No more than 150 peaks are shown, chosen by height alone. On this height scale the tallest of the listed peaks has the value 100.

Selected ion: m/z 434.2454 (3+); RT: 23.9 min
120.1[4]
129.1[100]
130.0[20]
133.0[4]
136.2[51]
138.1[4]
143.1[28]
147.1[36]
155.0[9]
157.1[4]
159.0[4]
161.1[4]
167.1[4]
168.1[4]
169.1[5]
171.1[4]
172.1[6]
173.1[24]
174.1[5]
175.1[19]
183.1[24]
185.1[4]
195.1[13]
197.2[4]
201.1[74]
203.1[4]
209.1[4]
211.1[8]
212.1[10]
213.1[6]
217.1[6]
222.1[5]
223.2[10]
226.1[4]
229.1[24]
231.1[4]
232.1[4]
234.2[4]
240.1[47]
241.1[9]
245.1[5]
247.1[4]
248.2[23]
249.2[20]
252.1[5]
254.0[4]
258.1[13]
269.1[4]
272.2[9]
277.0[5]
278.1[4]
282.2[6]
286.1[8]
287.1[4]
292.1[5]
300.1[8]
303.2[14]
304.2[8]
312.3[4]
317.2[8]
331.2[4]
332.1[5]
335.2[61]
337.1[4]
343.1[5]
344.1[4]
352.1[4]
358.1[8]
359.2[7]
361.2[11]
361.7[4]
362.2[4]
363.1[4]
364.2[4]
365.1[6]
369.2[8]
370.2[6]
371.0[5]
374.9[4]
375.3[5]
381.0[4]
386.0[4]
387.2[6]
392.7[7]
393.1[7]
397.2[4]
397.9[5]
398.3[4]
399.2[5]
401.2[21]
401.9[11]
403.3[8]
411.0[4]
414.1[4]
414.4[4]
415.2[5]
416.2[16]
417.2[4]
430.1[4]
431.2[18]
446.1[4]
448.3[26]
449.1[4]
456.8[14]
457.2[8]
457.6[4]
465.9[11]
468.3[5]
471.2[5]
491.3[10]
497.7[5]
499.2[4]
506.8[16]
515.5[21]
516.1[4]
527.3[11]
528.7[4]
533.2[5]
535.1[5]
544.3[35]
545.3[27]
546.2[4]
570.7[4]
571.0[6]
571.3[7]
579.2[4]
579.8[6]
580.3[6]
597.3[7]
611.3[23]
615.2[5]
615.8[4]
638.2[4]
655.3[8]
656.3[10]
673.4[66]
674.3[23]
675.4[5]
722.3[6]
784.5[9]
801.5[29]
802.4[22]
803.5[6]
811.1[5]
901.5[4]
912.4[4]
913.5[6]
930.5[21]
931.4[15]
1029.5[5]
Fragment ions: 147.1 = y1+, 303.2 = y2+, 431.2 = y3+, 544.3 = y4+, 673.4 = y5+, 801.5 = y6+, 401.2 = y6++, 930.5 = y7+, 465.9 = y7++, 515.5 = y8++, 143.1 = b2+, 272.2 = b3+, 129.1 = y1-H2O+, 527.3 = y4-NH3+, 655.3 = y5-H2O+, 656.3 = y5-NH3+, 784.5 = y6-NH3+, 456.8 = y7-H2O++, 611.3 = b6-NH3+, 674.3 = y5+ isotope, 931.4 = y7+ isotope
Candidate: AAEVEKELQRK, secure
Chemical formula: C55H97N17O19
Explained intensity: 32%
Protein: 2-isopropylmalate synthase (leuA, P09151)
Position in protein: 502-512
Measured neutral mass: 1299.714 Da
Order not shown by the fragments: none

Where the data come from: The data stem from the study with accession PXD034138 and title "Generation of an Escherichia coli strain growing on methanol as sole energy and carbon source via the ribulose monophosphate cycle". Material from Escherichia coli was analysed. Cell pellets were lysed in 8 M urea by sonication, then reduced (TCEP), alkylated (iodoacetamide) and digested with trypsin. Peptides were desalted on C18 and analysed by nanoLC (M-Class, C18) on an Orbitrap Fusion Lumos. Sample details: material: cells. Digestion was done with trypsin. MS instrument: Orbitrap Fusion Lumos. Fragment masses are of low resolution, good to about 0.5 m/z.